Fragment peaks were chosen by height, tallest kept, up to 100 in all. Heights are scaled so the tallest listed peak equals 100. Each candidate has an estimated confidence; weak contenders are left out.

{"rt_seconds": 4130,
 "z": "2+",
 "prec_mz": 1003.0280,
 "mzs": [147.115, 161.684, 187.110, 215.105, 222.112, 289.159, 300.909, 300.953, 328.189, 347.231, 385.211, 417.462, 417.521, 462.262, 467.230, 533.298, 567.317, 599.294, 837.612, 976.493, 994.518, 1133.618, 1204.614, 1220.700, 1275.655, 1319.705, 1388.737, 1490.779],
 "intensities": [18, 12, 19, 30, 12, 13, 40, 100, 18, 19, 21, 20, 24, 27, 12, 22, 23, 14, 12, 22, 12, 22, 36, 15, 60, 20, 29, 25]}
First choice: DVLGMTLADLDQSLATDVK
Certainty: confident, 98%
Other candidates: none close
Modifications: none | Chemical formula: C85H145N21O32S | Matched intensity: 45% | Cleavages seen: 10 of 18 | Observed mass: 2004.041 Da | Residues the ladder does not order: D1-V2, M5-T6, D9-L10, D11-L14, T16-V18
Annotated peaks: y1 at 147.12, a2 at 187.11, b2 at 215.11, b3 at 328.19, b4 at 385.21, y4 at 462.26, y5 at 533.30, b6-18 at 599.29, y9 at 976.49, y11 at 1204.61, y12 at 1275.66, y13 at 1388.74

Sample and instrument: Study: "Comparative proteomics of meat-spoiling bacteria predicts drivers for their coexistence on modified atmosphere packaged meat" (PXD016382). Sample details: material: bacterial cells; medium: meat simulation medium; time: exponential growth phase. The digesting enzyme was trypsin. Run on Q Exactive HF-X, fragmented with HCD.